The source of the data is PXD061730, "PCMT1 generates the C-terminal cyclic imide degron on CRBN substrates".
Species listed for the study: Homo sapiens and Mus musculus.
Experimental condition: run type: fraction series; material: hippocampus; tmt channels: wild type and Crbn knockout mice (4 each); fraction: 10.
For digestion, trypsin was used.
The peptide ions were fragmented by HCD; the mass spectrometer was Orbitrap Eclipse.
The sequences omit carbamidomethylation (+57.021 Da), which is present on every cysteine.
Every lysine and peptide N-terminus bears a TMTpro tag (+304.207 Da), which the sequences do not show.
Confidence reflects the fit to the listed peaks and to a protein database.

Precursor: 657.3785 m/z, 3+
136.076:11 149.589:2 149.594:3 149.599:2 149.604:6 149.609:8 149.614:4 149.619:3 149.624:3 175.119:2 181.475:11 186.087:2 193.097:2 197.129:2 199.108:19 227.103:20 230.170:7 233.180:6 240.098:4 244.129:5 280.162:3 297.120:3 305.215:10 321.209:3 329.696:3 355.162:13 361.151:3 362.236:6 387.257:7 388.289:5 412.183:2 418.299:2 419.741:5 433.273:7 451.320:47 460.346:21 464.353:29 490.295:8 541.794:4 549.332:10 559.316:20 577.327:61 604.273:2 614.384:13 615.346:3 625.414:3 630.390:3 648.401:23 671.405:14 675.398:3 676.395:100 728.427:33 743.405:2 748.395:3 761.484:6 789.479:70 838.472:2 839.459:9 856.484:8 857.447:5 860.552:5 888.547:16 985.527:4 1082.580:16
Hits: {"GAGSVLVPEQGGYK": "99%"}
PTMs: only the fixed ones
Molecular formula: C76[13C]14H146N18[15N]4O26
Precursor mass error: +0.4 ppm
Backbone bonds with an ion: 13 of 13
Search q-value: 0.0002
Taxon: Mus musculus
Order not shown by the fragments: none
Fragment matches:
  136.076 Imm-Y
  186.087 internal QG
  197.129 internal VP
  199.108 internal PE-28
  227.103 internal PE
  244.129 internal GSV
  305.215 tag ion
  355.162 internal PEQ
  362.236 b1
  412.183 internal PEQG
  433.273 b2
  451.320 y1
  490.295 b3
  541.794 y7^2
  549.332 a4
  559.316 b4-18
  577.327 b4
  614.384 y2
  648.401 a5
  671.405 y3
  676.395 b5
  728.427 y4
  761.484 a6
  789.479 b6
  839.459 y5-17
  856.484 y5
  860.552 a7
  888.547 b7
  985.527 y6
  1082.580 y7